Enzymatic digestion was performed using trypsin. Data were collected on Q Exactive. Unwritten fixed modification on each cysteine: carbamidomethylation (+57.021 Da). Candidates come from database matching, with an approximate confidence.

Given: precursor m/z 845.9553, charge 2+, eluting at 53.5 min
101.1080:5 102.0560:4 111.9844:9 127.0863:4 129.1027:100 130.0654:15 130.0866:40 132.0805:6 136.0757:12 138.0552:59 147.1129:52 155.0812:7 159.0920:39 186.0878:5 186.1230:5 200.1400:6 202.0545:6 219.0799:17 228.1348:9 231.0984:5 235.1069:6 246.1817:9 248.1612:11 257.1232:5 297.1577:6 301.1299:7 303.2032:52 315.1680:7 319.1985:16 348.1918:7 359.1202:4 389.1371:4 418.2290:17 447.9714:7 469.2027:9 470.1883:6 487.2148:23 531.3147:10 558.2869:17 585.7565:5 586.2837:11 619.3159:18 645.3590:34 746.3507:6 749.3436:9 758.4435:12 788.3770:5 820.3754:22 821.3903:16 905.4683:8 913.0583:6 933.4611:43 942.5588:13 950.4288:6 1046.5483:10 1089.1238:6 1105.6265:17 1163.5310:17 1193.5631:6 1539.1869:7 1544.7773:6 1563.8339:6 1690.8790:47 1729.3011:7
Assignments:
a1 101.1080
immonium E 102.0560
y1-H2O 129.1027
y1-NH3 130.0866
immonium Y 136.0757
y1 147.1129
b2 186.1230
internal IN-CO 200.1400
internal IN 228.1348
internal YA 235.1069
y2 246.1817
b3-H2O 297.1577
y3 303.2032
b3 315.1680
internal YAL 348.1918
internal GEGD 359.1202
y4 418.2290
b5-H2O 469.2027
b5-NH3 470.1883
b5 487.2148
y5 531.3147
a6 558.2869
b6 586.2837
y6 645.3590
b7 749.3436
y7 758.4435
b8 820.3754
a9 905.4683
b9 933.4611
y9 942.5588
b10 1046.5483
y10 1105.6265
b15 1544.7773
Sequence: KGEGDVYALINLDGVK (prob. 99%)
Formula: C75H123N19O25
Calculated mass: 1689.8938 Da
Precursor error: +1.4 ppm
Cleavages seen: 13 of 15
From protein: Major outer sheath protein (TPE_2758, S5ZXI9)
Protein positions: 65-80
Precursor neutral mass: 1689.896 Da
Stretches of unproven order: K1-G2, G4-D5